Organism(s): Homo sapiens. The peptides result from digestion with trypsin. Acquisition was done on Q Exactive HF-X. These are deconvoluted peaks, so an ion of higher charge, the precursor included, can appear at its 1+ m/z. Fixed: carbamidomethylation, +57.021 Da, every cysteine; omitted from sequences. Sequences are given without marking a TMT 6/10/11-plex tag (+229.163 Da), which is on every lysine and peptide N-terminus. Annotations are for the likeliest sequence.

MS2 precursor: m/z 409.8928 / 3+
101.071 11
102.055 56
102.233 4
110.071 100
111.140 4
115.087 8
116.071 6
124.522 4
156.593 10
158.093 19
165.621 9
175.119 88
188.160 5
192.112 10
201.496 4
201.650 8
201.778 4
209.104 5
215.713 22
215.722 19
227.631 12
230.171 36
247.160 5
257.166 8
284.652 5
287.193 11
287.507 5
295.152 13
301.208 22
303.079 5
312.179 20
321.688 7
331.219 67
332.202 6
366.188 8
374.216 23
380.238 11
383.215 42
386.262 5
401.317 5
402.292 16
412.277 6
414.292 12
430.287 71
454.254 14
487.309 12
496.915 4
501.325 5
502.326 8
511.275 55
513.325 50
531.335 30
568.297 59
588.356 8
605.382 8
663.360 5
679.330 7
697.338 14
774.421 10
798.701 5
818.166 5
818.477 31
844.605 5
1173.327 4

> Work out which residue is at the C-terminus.
R, that is, arginine.

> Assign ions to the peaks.
m/z 175.119: y1 +R
m/z 312.179: y2 +H
m/z 156.593: y2 2+
m/z 383.215: y3 +A
m/z 192.112: y3 2+
m/z 454.254: y4 +A
m/z 227.631: y4 2+
m/z 511.275: y5 +G
m/z 568.297: y6 +G
m/z 284.652: y6 2+
m/z 697.338: y7 +E
m/z 331.219: b1 +T
m/z 430.287: b2 +V
m/z 531.335: b3 +T
m/z 774.421: b6 +EGG
m/z 158.093: y1-NH3
m/z 295.152: y2-NH3
m/z 366.188: y3-NH3
m/z 679.330: y7-H2O
m/z 412.277: b2-H2O
m/z 513.325: b3-H2O
m/z 402.292: a2
m/z 209.104: internal-AH
m/z 102.055: E immonium
m/z 110.071: H immonium
m/z 230.171: whole tag

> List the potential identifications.
TVTEGGAAHR
Estimated confidence: 99%